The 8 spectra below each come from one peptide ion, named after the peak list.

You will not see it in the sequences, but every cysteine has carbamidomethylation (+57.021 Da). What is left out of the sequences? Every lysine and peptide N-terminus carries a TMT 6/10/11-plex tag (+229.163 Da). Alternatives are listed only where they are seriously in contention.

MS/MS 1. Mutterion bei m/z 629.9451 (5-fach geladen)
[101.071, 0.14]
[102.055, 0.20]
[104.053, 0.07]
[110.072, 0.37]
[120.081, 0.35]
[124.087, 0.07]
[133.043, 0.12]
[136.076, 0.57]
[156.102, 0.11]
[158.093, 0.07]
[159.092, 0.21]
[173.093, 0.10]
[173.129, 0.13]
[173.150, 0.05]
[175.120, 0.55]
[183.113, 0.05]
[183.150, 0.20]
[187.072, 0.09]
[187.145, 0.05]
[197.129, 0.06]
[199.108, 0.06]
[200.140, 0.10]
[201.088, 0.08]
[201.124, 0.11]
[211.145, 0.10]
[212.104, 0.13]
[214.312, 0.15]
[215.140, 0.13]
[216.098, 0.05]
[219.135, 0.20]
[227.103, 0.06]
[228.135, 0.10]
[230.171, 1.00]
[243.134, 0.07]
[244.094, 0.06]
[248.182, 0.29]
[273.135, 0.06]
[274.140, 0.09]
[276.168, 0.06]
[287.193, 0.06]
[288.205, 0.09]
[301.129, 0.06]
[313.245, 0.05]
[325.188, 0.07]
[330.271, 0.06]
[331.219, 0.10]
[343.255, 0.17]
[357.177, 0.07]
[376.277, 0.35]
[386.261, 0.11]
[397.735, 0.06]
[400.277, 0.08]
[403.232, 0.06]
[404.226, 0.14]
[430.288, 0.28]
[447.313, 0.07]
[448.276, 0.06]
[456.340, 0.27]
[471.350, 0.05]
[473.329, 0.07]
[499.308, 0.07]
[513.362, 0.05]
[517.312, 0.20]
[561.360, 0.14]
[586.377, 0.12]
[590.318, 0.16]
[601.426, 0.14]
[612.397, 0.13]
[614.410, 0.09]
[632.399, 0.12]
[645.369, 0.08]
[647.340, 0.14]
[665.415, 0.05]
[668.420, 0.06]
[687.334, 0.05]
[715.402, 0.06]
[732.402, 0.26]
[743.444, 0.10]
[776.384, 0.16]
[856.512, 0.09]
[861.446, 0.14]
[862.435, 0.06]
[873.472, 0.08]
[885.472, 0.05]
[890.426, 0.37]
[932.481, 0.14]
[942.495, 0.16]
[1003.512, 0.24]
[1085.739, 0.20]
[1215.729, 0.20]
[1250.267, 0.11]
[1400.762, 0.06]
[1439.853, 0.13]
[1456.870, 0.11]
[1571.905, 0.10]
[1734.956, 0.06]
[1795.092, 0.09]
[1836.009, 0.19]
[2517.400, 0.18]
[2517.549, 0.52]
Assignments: {"y1 +R": 175.12, "y3 +LD": 403.23, "y6 +LNL": 743.44, "y8 +KD": 1215.73, "y10 +QL": 1456.87, "y11 +D": 1571.91, "y12 +Y": 1734.96, "y13 +T": 1836.01, "b1 +T": 331.22, "b2 +V": 430.29, "b3 +C": 590.32, "b4 +G": 647.34, "b5 +E": 776.38, "b6 +N": 890.43, "b7 +L": 1003.51, "y1-NH3": 158.09, "y10-NH3": 1439.85, "a6": 862.44, "NLP internal": 325.19, "ENL internal": 357.18, "LKD internal": 586.38, "PPLTYD internal": 687.33, "imm. Q": 101.07, "imm. E": 102.06, "imm. C(cam)": 133.04, "imm. Y": 136.08, "intact tag": 230.17}
Candidates:
* TVCGENLPPLTYDQLKDLNLLDR [almost certain, 99%]
Bonds covered: 15 of 22
Source protein: Lanosterol 14-alpha demethylase (CYP51A1, Q16850)
Position in protein: 349-371
Organism: Homo sapiens

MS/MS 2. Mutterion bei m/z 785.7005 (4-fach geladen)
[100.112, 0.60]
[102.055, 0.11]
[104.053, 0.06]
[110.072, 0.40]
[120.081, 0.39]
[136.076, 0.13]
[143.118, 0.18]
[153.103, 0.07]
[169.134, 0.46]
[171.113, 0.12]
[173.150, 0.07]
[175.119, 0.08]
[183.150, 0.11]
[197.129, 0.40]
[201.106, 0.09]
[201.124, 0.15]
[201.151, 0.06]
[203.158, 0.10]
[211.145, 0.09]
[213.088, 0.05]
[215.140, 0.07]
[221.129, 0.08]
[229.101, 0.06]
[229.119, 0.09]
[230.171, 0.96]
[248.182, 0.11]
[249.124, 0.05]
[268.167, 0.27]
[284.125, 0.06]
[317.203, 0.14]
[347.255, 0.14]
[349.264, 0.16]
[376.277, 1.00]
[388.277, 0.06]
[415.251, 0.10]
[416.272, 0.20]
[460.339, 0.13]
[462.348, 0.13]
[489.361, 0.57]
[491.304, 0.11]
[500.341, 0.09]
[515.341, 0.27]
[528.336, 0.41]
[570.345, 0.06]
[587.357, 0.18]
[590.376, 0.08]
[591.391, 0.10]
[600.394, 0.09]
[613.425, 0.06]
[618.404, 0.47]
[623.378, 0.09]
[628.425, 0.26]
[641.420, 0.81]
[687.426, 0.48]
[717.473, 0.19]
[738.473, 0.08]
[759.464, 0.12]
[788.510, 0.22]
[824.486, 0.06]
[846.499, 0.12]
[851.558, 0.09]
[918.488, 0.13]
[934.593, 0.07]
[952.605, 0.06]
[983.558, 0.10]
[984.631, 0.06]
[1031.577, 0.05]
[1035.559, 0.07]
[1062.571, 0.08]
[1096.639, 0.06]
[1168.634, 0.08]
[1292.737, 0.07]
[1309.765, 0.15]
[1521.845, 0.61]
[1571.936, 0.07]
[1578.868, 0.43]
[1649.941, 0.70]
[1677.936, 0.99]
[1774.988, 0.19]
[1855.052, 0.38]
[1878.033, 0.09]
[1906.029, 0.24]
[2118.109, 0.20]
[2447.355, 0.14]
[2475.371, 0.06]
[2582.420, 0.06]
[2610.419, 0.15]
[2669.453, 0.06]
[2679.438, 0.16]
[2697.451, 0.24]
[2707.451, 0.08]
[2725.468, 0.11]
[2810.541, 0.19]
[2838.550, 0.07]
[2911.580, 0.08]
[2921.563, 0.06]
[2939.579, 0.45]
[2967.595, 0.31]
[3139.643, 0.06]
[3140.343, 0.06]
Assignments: {"y1 +K": 376.28, "y2 +D": 491.30, "y3 +V": 590.38, "y4 +P": 687.43, "y5 +H": 824.49, "y9": 1571.94, "y12 +PAD": 1855.05, "b2 +QG": 415.25, "b3 +L": 528.34, "b4 +L": 641.42, "b5 +P": 738.47, "b6 +L": 851.56, "b7 +T": 952.61, "b7-H2O": 934.59, "a3": 500.34, "a4": 613.43, "ADP internal": 284.13, "PADYNK internal": 918.49, "imm. H": 110.07, "imm. F": 120.08, "imm. Y": 136.08, "intact tag": 230.17}
Candidates:
* QGLLPLTFADPADYNKIHPVDK [almost certain, 99%]
Bonds covered: 13 of 21
Source protein: Aconitate hydratase, mitochondrial (ACO2, Q99798)
Position in protein: 702-723
Organism: Homo sapiens

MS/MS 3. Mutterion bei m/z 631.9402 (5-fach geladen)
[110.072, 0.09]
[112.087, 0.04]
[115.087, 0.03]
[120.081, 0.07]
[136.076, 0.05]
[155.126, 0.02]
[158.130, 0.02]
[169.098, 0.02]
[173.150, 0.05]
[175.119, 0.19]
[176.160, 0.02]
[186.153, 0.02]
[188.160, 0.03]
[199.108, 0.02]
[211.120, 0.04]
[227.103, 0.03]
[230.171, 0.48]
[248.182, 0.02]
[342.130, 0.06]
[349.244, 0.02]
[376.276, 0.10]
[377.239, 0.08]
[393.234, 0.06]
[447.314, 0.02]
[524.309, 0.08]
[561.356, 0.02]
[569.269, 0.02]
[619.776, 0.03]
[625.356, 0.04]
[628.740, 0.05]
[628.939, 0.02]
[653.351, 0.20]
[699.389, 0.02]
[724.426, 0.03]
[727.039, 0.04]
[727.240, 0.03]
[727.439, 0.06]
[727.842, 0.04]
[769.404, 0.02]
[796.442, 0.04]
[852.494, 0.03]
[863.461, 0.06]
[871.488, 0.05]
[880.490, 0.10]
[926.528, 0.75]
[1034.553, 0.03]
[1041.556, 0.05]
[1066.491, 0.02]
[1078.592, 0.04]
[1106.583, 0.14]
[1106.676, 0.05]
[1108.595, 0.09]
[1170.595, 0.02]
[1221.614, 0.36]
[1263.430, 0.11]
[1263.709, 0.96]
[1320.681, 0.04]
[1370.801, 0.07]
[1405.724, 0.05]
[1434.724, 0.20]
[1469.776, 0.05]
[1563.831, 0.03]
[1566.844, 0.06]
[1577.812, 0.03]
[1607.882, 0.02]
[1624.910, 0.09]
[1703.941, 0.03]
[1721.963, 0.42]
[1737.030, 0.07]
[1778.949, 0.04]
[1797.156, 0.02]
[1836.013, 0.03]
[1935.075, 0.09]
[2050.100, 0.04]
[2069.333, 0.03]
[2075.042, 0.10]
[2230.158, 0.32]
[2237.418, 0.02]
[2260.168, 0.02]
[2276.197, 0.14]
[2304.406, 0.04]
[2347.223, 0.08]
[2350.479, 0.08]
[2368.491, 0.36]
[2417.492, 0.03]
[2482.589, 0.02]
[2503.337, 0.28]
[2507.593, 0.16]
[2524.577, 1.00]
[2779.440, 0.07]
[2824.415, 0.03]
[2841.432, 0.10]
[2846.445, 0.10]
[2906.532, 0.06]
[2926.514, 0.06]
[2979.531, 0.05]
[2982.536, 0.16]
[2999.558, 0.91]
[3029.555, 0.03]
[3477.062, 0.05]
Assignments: {"y1 +R": 175.12, "y6": 926.53, "y7 +D": 1041.56, "y8 +E": 1170.60, "y10 +PK": 1624.91, "y11 +P": 1721.96, "y12 +N": 1836.01, "y13 +V": 1935.08, "y14 +D": 2050.10, "y16 +PE": 2276.20, "y18 +AR": 2503.34, "y20 +FE": 2779.44, "b1 +F": 377.24, "b2 +F": 524.31, "b3 +E": 653.35, "b5 +AR": 880.49, "b7 +PE": 1106.58, "b8 +D": 1221.61, "b9 +V": 1320.68, "b10 +N": 1434.72, "b15": 2230.16, "y10-NH3": 1607.88, "y11-H2O": 1703.94, "b5-NH3": 863.46, "a1": 349.24, "a3": 625.36, "a5": 852.49, "a7": 1078.59, "PED internal": 342.13, "PKED internal": 699.39, "PPKED internal": 796.44, "imm. R-NH3": 112.09, "imm. F": 120.08, "imm. Y": 136.08, "intact tag": 230.17}
Candidates:
* FFEARPEDVNPPKEDYGSSKR [almost certain, 99%]
Bonds covered: 13 of 20
Source protein: SH3 and PX domain-containing protein 2A (SH3PXD2A, Q5TCZ1)
Position in protein: 120-140
Organism: Homo sapiens

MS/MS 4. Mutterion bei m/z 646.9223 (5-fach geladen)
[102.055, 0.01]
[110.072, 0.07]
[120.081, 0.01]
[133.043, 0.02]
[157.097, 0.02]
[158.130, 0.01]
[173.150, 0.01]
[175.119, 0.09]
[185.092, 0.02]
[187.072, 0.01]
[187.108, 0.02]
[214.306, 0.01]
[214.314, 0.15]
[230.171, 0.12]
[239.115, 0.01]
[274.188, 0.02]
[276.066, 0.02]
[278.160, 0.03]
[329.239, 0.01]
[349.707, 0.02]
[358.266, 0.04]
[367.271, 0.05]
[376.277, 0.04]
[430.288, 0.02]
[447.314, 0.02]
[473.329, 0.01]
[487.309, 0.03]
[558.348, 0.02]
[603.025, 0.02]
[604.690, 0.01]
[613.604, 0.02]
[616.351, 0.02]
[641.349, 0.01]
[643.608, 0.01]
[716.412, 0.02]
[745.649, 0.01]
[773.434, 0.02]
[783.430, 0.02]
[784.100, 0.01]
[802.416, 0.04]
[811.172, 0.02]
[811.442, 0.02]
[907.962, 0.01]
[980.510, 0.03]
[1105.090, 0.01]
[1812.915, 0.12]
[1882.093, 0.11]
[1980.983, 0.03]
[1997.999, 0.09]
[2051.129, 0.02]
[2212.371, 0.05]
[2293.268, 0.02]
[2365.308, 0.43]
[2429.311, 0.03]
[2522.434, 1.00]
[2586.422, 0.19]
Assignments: {"y1 +R": 175.12, "y4^2+ +SHR": 278.16, "y6 +LD": 783.43, "y15": 1812.92, "b1 +V": 329.24, "b3 +AS": 487.31, "b4 +A": 558.35, "b6 +SA": 716.41, "b7 +G": 773.43, "imm. H": 110.07, "imm. F": 120.08, "imm. C(cam)": 133.04, "intact tag": 230.17}
Candidates:
* VASASAGSCDVPSPFNHRPGSHLDSHRR [highly likely, 90%]
Bonds covered: 9 of 27
Source protein: Drebrin (DBN1, Q16643)
Position in protein: 300-327
Organism: Homo sapiens

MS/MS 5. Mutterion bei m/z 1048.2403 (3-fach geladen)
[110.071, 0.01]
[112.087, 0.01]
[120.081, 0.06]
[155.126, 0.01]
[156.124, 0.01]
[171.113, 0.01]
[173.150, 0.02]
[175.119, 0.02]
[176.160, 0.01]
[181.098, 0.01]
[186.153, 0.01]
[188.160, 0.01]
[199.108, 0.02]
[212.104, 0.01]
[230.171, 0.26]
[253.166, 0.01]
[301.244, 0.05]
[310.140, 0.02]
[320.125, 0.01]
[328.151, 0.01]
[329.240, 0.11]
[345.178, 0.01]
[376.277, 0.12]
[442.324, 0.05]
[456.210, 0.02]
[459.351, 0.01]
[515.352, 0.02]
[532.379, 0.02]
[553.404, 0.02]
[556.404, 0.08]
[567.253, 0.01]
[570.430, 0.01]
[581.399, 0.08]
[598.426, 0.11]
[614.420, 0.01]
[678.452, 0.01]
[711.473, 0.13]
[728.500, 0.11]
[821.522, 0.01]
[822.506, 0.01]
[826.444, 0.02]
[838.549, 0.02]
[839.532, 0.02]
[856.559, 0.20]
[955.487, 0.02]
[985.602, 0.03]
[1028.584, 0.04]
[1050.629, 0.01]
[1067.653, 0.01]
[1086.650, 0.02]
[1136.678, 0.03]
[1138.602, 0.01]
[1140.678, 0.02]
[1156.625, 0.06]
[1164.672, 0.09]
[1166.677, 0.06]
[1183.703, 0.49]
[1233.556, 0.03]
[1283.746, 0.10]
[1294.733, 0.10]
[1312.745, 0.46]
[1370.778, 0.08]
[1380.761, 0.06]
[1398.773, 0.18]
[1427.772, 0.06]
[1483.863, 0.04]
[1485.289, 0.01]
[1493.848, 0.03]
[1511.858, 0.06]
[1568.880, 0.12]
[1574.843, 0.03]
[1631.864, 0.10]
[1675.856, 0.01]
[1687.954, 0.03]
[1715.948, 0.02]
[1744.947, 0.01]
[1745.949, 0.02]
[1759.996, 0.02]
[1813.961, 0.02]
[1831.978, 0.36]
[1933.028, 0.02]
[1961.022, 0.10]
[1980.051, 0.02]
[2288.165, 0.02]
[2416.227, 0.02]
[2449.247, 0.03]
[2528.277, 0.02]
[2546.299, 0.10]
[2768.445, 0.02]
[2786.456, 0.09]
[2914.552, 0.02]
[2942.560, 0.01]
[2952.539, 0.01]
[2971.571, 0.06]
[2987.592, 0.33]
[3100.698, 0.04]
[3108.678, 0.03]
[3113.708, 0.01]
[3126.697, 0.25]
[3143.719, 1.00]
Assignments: {"y1 +K": 376.28, "y2 +R": 532.38, "y4 +PV": 728.50, "y5 +Q": 856.56, "y6 +E": 985.60, "y7 +T": 1086.65, "y8 +P": 1183.70, "y9 +E": 1312.75, "y10 +D": 1427.77, "y11 +F": 1574.84, "y12 +G": 1631.86, "y13 +L": 1744.95, "y14 +S": 1831.98, "b1 +V": 329.24, "b2 +L": 442.32, "b3 +R": 598.43, "b9": 1050.63, "b10 +N": 1164.67, "b12 +FS": 1398.77, "b13 +L": 1511.86, "b14 +G": 1568.88, "b15 +F": 1715.95, "y2-NH3": 515.35, "y3-NH3": 614.42, "y4-NH3": 711.47, "y5-NH3": 839.53, "y8-NH3": 1166.68, "y15-H2O": 1961.02, "y22-NH3": 2528.28, "b3-NH3": 581.40, "b4-NH3": 678.45, "b12-H2O": 1380.76, "b13-H2O": 1493.85, "b16-NH3": 1813.96, "a1": 301.24, "a3": 570.43, "a10": 1136.68, "a12": 1370.78, "a13": 1483.86, "a15": 1687.95, "LG internal": 171.11, "PT-H2O internal": 181.10, "PT internal": 199.11, "PGG internal": 212.10, "EPT-H2O internal": 310.14, "GFD internal": 320.13, "EPT internal": 328.15, "PTEQ internal": 456.21, "imm. R-NH3": 112.09, "imm. F": 120.08, "intact tag": 230.17, "y13 isotope": 1745.95}
Candidates:
* VLRPPGGGSNFSLGFDEPTEQPVRK [almost certain, 99%]
Bonds covered: 18 of 24
Source protein: Jupiter microtubule associated homolog 1 (JPT1, Q9UK76)
Position in protein: 20-44
Organism: Homo sapiens

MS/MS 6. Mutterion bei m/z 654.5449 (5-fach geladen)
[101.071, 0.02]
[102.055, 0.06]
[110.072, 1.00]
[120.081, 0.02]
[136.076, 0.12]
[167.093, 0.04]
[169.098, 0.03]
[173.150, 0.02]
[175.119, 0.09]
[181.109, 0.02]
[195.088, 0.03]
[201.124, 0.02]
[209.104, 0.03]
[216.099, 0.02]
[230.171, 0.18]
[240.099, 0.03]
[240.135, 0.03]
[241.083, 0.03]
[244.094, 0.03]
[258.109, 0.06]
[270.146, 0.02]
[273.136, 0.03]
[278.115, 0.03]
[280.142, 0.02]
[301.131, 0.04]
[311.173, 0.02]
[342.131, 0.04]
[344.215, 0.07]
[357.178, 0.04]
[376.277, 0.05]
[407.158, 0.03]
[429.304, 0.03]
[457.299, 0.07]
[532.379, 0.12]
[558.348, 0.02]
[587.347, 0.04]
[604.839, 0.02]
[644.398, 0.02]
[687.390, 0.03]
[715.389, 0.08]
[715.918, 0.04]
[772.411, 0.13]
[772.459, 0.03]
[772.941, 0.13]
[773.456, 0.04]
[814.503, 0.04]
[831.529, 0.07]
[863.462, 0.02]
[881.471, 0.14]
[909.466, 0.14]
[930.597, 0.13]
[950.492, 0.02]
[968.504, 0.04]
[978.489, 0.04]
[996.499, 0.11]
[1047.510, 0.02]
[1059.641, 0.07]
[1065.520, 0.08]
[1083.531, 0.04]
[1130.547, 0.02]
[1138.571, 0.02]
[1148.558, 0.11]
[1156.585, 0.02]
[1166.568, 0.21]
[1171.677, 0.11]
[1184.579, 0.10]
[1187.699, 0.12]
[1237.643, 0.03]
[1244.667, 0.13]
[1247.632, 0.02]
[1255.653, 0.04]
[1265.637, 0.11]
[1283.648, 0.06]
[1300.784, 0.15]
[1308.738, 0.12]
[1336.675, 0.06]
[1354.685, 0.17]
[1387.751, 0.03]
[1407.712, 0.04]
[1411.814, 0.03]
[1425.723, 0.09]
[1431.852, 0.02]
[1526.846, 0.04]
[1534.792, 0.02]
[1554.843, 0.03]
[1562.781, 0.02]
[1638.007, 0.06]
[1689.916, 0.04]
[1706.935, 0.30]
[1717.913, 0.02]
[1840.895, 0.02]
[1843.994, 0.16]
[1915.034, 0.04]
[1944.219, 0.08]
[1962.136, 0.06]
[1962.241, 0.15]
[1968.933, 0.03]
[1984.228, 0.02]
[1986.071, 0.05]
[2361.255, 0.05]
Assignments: {"y1 +R": 175.12, "y2 +K": 532.38, "y5 +GLE": 831.53, "y6 +V": 930.60, "y7 +E": 1059.64, "y8 +Q": 1187.70, "y9 +L": 1300.78, "y12 +YNE": 1706.94, "y13 +H": 1843.99, "y14 +A": 1915.03, "y15 +A": 1986.07, "b1 +N": 344.22, "b2 +L": 457.30, "b4 +EE": 715.39, "b5 +G": 772.41, "b6 +H": 909.47, "b7 +S": 996.50, "b8 +S": 1083.53, "b9 +T": 1184.58, "b10 +V": 1283.65, "b11 +A": 1354.69, "b12 +A": 1425.72, "b13 +H": 1562.78, "b16 +YNE": 1968.93, "y3-NH3": 644.40, "y5-NH3": 814.50, "y10-H2O": 1411.81, "y11-NH3": 1526.85, "y12-NH3": 1689.92, "b7-H2O": 978.49, "b8-H2O": 1065.52, "b9-H2O": 1166.57, "b10-H2O": 1265.64, "b11-H2O": 1336.68, "b12-H2O": 1407.71, "a2": 429.30, "a3": 558.35, "a4": 687.39, "a6": 881.47, "a7": 968.50, "a9": 1156.59, "a10": 1255.65, "a13": 1534.79, "GH-CO internal": 167.09, "AH-CO internal": 181.11, "GH internal": 195.09, "TV internal": 201.12, "AH internal": 209.10, "NE-CO internal": 216.10, "QE-H2O internal": 240.10, "NE internal": 244.09, "QE internal": 258.11, "HY-CO internal": 273.14, "YN internal": 278.12, "AAH internal": 280.14, "HY internal": 301.13, "NEL internal": 357.18, "YNE internal": 407.16, "imm. Q": 101.07, "imm. E": 102.06, "imm. H": 110.07, "imm. Y": 136.08, "intact tag": 230.17}
Candidates:
* NLEEGHSSTVAAHYNELQEVGLEKR [almost certain, 99%]
Bonds covered: 19 of 24
Source protein: mRNA cap guanine-N(7) methyltransferase (RNMT, O43148)
Position in protein: 140-164
Organism: Homo sapiens

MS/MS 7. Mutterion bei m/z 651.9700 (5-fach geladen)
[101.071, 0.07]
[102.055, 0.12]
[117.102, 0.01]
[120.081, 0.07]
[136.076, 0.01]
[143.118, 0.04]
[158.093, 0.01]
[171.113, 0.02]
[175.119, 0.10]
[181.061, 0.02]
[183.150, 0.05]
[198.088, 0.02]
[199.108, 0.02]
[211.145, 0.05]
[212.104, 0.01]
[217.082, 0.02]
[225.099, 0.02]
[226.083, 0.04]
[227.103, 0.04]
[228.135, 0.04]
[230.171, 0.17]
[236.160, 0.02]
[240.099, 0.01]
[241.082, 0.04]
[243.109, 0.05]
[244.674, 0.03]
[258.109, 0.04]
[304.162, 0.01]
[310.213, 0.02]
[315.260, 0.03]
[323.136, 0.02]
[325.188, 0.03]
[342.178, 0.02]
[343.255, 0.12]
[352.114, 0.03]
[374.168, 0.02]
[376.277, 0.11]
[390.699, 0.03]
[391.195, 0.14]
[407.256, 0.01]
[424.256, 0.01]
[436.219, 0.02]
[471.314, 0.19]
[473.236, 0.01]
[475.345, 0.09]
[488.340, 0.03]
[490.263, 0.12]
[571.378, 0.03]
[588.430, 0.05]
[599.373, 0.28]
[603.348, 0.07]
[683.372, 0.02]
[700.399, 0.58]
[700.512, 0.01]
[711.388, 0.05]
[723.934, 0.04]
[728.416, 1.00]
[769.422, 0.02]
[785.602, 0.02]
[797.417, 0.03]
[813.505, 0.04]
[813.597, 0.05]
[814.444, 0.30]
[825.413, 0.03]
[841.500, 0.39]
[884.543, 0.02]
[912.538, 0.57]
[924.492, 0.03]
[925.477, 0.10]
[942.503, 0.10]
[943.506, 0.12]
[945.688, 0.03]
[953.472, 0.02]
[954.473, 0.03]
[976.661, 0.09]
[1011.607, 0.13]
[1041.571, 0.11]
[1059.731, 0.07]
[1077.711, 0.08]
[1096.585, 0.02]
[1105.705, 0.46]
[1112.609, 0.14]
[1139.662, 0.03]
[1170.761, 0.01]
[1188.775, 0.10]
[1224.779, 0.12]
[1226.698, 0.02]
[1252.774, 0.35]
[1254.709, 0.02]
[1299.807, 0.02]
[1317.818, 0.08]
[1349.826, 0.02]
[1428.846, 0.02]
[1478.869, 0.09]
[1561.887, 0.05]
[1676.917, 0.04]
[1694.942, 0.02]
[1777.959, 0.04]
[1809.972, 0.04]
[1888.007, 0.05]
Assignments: {"y1 +K": 376.28, "y2 +V": 475.35, "y3 +L": 588.43, "y4 +K": 945.69, "y5 +N": 1059.73, "y6 +E": 1188.78, "y7 +E": 1317.82, "y8^2+ +E": 723.93, "y9 +D": 1561.89, "y10 +D": 1676.92, "y11 +T": 1777.96, "b1 +I": 343.26, "b2 +K": 700.51, "b3 +I": 813.60, "b4 +Y": 976.66, "b5 +E": 1105.71, "b6 +F": 1252.77, "b7 +P": 1349.83, "b8 +E": 1478.87, "b10 +TD": 1694.94, "b11 +D": 1809.97, "y6-H2O": 1170.76, "y7-H2O": 1299.81, "y8-H2O": 1428.85, "a1": 315.26, "a3": 785.60, "a5": 1077.71, "a6": 1224.78, "imm. E": 102.06, "imm. F": 120.08, "imm. Y": 136.08, "intact tag": 230.17}
Candidates:
* IKIYEFPETDDEEENKLVK [almost certain, 99%]
Bonds covered: 18 of 18
Source protein: Septin-7 (SEPTIN7, Q16181)
Position in protein: 220-238
Organism: Homo sapiens

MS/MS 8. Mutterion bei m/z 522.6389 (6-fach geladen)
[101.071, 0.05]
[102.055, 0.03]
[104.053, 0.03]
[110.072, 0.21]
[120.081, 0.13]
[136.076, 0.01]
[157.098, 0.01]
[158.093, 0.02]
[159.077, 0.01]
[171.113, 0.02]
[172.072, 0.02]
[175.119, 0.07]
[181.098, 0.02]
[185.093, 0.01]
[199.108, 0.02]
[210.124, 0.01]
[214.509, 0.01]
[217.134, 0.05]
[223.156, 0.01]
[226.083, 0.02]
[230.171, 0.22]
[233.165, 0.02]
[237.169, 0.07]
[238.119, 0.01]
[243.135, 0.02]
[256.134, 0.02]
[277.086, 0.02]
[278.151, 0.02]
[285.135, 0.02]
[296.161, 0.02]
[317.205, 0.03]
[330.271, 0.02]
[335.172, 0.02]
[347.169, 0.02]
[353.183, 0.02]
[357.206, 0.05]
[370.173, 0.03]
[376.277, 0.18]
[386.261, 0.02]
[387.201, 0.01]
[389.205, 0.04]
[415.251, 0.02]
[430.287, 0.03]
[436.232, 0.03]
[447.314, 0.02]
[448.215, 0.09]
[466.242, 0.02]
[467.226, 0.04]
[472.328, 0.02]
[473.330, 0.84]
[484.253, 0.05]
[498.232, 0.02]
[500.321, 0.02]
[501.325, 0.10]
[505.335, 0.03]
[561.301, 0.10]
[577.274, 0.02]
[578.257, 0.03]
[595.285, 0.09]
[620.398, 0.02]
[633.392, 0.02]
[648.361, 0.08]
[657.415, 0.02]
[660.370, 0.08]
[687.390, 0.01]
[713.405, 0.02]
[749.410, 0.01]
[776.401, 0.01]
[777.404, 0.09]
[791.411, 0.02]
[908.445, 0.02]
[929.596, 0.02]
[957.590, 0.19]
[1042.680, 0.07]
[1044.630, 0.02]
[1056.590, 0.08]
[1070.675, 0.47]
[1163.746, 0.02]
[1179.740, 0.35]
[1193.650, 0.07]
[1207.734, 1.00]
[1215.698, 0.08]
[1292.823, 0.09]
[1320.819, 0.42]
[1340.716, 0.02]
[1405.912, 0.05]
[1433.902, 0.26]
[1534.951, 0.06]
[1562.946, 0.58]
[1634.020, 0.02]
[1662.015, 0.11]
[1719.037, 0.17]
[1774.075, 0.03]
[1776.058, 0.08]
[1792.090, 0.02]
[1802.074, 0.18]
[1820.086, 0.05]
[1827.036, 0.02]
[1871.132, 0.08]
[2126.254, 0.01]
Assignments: {"y1 +K": 376.28, "y2 +P": 473.33, "y2^2+": 237.17, "y3 +F": 620.40, "b2 +GQ": 415.25, "b6": 957.59, "b7 +L": 1070.68, "b8 +H": 1207.73, "b9 +I": 1320.82, "b10 +I": 1433.90, "b11 +E": 1562.95, "b12 +V": 1662.02, "b13 +G": 1719.04, "b14 +T": 1820.09, "b14-H2O": 1802.07, "a6": 929.60, "a7": 1042.68, "a8": 1179.74, "a9": 1292.82, "a10": 1405.91, "a11": 1534.95, "a12": 1634.02, "a14": 1792.09, "VG internal": 157.10, "GT internal": 159.08, "TP-CO internal": 171.11, "GN internal": 172.07, "TP-H2O internal": 181.10, "TP internal": 199.11, "IE internal": 243.14, "TPP-H2O internal": 278.15, "TPP internal": 296.16, "GTPP internal": 353.18, "PTGN internal": 370.17, "PPTGN internal": 467.23, "PTGNQ internal": 498.23, "PPTGNQ internal": 595.29, "imm. Q": 101.07, "imm. E": 102.06, "imm. H": 110.07, "imm. F": 120.08, "intact tag": 230.17}
Candidates:
* GQAGGKLHIIEVGTPPTGNQPFPK [almost certain, 99%]
Bonds covered: 13 of 23
Source protein: Clathrin heavy chain 1 (CLTC, Q00610)
Position in protein: 222-245
Organism: Homo sapiens

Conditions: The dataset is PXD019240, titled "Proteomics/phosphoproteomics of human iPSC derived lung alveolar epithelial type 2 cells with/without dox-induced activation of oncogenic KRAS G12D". The sample comes from Homo sapiens. Human iPSC-derived alveolar epithelial type 2 cells (iAEC2s) engineered with a doxycycline-inducible oncogenic KRAS G12D cassette were used to model the earliest events of lung adenocarcinoma initiation. Dox-exposed and vehicle-exposed cells were compared by TMT-labelled deep proteomics and phosphoproteomics; all eight samples were pooled in one TMT set, so every run holds both conditions. Protease used: trypsin. MS/MS acquired on Q Exactive HF-X. Multiply charged fragments may be listed at their singly charged m/z, since the data were charge-deconvoluted.